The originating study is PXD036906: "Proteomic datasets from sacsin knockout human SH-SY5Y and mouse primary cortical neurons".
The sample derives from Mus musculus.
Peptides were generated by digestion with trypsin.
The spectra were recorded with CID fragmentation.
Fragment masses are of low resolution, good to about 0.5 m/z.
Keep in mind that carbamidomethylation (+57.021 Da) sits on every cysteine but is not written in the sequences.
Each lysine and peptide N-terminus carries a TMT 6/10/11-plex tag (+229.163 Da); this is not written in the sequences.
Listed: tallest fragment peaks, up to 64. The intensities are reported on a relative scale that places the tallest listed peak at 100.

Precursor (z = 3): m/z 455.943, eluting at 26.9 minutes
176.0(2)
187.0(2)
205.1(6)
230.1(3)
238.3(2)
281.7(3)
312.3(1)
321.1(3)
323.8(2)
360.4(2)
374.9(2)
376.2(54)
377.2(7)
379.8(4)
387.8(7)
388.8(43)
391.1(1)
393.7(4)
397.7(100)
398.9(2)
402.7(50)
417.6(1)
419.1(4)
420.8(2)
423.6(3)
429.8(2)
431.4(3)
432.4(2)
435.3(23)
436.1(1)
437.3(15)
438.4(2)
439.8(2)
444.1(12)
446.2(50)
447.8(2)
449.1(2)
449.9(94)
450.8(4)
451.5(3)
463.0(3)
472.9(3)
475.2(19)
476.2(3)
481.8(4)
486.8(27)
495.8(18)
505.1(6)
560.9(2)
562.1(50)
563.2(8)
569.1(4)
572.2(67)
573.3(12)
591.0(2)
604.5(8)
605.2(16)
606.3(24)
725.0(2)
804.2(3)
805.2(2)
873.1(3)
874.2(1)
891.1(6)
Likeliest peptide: FNTLVGEK [0.80]; alternatively something unlisted [0.20]
Precursor neutral mass: 1364.807 Da
Ion assignments:
376.2 y1
387.8 y5++
402.7 b5++
449.9 precursor-H2O+++
486.8 b7-H2O++ or y7-NH3++
495.8 b7++ or y7++
505.1 y2
562.1 y3
563.2 y3 M+1
804.2 b5